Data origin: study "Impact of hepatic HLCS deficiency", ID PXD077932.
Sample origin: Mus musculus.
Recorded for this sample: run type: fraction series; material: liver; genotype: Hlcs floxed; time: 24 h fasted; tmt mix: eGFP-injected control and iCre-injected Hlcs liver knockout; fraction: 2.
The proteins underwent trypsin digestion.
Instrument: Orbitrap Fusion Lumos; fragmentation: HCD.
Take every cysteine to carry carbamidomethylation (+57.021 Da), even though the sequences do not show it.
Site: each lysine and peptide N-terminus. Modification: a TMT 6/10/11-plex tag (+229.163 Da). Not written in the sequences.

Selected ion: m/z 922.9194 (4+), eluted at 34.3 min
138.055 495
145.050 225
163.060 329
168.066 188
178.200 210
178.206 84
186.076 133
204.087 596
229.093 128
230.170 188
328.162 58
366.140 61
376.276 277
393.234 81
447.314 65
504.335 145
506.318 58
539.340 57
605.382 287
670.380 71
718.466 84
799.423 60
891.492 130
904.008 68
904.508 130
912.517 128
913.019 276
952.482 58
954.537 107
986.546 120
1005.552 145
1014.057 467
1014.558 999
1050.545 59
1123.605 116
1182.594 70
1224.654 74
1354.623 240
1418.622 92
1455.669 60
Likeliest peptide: YLN(+1864.63)ETQQLTQK
Est. probability: 0.90
Modifications: an N-glycan of composition HexNAc2Hex9 on N3; Chemical formula: C145[13C]8H252N20[15N]2O80; Monoisotopic mass: 3687.6536 Da
Ion assignments: 376.276: y1+; 504.335: y2+; 605.382: y3+; 718.466: y4+; 393.234: b1+; 506.318: b2+; 138.055: oxonium HexNAc fragment; 168.066: oxonium HexNAc-2H2O; 186.076: oxonium HexNAc-H2O; 204.087: oxonium HexNAc; 366.140: oxonium HexHexNAc; 912.517: Y0++; 1014.057: Y1++; 230.170: intact tag; 913.019: Y0++ iso1; 1014.558: Y1++ iso1